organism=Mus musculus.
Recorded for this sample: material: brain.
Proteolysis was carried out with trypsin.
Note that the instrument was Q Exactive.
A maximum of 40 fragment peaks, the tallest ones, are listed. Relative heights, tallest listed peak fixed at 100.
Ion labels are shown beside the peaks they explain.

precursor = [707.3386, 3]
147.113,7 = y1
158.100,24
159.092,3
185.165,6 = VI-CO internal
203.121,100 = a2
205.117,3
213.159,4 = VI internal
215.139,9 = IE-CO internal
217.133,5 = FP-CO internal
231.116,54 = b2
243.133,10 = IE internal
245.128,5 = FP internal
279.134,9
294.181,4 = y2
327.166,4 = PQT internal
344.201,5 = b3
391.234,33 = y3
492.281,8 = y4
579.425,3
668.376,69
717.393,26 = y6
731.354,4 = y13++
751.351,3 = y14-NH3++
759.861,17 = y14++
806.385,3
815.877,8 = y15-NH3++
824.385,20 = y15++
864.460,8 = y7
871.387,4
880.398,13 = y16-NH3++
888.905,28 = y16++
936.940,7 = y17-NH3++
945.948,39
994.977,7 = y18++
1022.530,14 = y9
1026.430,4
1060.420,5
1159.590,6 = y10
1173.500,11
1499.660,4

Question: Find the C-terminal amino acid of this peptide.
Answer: Lysine [K].

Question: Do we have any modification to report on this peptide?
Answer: Modifications to report: none.

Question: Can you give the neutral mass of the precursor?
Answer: A neutral mass of 2118.994 Da follows from (m/z − 1.00728) × 3.

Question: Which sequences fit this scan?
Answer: MVIEEGGMNHSAFPQTPFK, 99%